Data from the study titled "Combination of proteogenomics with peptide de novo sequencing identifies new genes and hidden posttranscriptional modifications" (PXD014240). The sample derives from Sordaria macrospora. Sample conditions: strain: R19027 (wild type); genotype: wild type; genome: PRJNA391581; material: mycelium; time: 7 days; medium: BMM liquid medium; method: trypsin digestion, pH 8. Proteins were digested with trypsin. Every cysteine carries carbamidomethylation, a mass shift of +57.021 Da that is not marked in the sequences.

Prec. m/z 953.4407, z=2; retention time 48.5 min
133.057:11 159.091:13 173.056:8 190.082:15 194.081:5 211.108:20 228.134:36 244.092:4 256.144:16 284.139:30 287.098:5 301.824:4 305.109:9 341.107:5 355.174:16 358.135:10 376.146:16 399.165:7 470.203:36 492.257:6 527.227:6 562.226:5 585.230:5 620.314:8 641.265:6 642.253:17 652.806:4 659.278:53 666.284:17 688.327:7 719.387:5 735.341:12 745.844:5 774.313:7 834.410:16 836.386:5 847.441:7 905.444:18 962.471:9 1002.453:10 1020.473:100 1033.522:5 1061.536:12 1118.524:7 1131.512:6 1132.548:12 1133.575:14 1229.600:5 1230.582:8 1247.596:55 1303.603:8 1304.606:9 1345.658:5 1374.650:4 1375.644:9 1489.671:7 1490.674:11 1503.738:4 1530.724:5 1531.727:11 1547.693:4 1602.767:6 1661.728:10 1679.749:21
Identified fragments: 190.082 (y2), 305.109 (y3), 376.146 (y4), 562.226 (y5), 659.278 (y6), 228.134 (b2), 719.387 (b7), 847.441 (b8), 962.471 (b9), 1061.536 (b10), 1247.596 (b12), 1530.724 (b14), 173.056 (y2-NH3), 287.098 (y3-H2O), 358.135 (y4-H2O), 641.265 (y6-H2O), 642.253 (y6-NH3), 1661.728 (y16-NH3), 211.108 (b2-NH3), 1229.600 (b12-H2O), 1230.582 (b12-NH3), 244.092 (int(QD)), 256.144 (int(PW-CO)), 284.139 (int(PW)), 355.174 (int(PWA)), 399.165 (int(DPW)), 470.203 (int(ADPW)), 492.257 (int(PSGIH)), 527.227 (int(PWADG)), 620.314 (int(PSGIHQ)), 159.091 (imm W)
Candidates, best first:
#1 VQPSGIHQDVADPWADGN (prob. 99%)
Theoretical neutral mass: 1904.8653 Da | Bonds covered: 10 of 17 | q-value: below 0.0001 | Protein's organism: Sordaria macrospora | Neutral mass: 1904.867 Da | Residues whose order the peaks leave open: V1-Q2, P3-H7, A11-D12, G17-N18